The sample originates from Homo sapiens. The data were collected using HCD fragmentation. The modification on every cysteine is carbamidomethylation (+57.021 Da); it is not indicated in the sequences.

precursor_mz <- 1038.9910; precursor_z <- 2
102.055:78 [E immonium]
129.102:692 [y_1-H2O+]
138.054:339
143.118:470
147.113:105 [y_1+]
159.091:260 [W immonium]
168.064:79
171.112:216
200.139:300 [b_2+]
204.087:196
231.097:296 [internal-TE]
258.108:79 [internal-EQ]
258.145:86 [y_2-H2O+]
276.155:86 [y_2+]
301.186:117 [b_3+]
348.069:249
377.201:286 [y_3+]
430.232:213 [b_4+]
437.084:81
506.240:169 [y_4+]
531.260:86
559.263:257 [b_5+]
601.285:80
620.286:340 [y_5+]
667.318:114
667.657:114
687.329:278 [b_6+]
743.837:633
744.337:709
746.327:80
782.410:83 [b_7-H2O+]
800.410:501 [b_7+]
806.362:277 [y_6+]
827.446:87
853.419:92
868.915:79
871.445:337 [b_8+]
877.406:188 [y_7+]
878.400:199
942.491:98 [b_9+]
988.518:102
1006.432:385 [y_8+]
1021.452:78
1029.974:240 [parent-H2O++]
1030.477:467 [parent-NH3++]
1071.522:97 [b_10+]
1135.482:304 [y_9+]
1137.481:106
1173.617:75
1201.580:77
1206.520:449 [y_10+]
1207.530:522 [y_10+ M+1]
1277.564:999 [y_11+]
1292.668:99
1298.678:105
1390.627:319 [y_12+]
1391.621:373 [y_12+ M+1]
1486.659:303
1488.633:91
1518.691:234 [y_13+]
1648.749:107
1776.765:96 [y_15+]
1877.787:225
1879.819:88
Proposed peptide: AKTEEQIAAEEAWNETEK
P(correct): 0.99
Competing matches: nothing close
Elemental formula: C88H137N23O35 | Theoretical neutral mass: 2075.9647 Da | Precursor error: +1.3 ppm | Intensity explained: 64% | Backbone bonds with an ion: 16 of 17 | From protein: Unconventional myosin-XVIIIa (MYO18A, Q92614) | Protein's organism: Homo sapiens | Observed mass: 2075.967 Da